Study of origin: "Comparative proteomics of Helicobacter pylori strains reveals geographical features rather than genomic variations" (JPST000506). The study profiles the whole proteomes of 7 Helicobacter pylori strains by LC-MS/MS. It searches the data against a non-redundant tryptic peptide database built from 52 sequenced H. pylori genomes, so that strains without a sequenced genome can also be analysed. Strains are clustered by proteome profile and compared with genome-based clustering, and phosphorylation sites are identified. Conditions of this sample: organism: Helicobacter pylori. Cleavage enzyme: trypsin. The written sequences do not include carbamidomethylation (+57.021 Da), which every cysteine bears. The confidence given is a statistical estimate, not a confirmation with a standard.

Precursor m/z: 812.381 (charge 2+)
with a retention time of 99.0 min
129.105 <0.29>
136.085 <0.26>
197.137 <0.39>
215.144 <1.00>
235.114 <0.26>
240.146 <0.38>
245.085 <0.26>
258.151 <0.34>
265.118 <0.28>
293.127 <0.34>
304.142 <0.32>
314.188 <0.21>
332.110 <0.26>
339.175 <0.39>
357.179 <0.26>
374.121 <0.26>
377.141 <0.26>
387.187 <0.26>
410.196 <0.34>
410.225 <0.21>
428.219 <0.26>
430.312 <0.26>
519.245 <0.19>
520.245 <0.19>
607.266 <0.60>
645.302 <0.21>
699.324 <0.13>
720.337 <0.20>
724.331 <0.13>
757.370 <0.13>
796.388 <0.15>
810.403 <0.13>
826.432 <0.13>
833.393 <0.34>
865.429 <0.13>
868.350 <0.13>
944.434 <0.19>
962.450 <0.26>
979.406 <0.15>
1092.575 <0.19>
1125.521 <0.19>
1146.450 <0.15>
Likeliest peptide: EINAAYEILSDEEK
ID confidence: high
PTMs: none | Molecular formula: C70H110N16O28 | Theoretical neutral mass: 1622.7675 Da | Measured neutral mass: 1622.747 Da | Order not shown by the fragments: E1-N3, D11-K14
Fragment assignments:
y1-18	129.105
a2	215.144
y2-18	258.151
internal SDE	332.110
b3-18	339.175
b3	357.179
internal DEE	374.121
y3-18	387.187
b4-18	410.196
b4	428.219
y4	520.245
y5	607.266
b6-17	645.302
y6	720.337
y7	833.393
y8-18	944.434
y8	962.450
y9	1125.521